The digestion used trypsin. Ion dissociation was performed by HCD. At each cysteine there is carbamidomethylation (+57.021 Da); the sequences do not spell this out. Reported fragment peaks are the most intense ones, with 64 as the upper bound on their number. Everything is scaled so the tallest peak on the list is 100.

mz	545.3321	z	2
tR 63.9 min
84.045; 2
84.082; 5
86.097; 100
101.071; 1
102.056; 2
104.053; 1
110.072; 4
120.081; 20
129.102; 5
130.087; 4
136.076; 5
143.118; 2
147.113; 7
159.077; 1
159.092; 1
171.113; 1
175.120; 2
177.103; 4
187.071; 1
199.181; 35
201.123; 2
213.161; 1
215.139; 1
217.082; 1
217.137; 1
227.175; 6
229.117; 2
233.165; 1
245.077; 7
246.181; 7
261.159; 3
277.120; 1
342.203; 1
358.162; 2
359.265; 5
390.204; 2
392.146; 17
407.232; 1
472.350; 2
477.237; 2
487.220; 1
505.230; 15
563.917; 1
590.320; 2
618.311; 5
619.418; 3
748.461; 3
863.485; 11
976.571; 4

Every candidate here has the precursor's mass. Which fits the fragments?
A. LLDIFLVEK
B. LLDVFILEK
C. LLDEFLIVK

Best fit: C

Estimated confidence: 0.99
Ion assignments:
84.045,immonium E-H2O
84.082,immonium K-NH3
86.097,immonium L/I
102.056,immonium E
120.081,immonium F
129.102,y(1)-H2O
130.087,y(1)-NH3
147.113,y(1)
199.181,a(2)
201.123,int LD-CO
213.161,int IV
217.082,int DE-CO
227.175,b(2)
229.117,int LD
233.165,int FL-CO
245.077,int DE
246.181,y(2)
261.159,int FL
277.120,int EF
342.203,b(3)
358.162,int LDE
359.265,y(3)
390.204,int EFL
392.146,int DEF
472.350,y(4)
505.230,int LDEF
590.320,a(5)
618.311,b(5)
619.418,y(5)
748.461,y(6)
863.485,y(7)
976.571,y(8)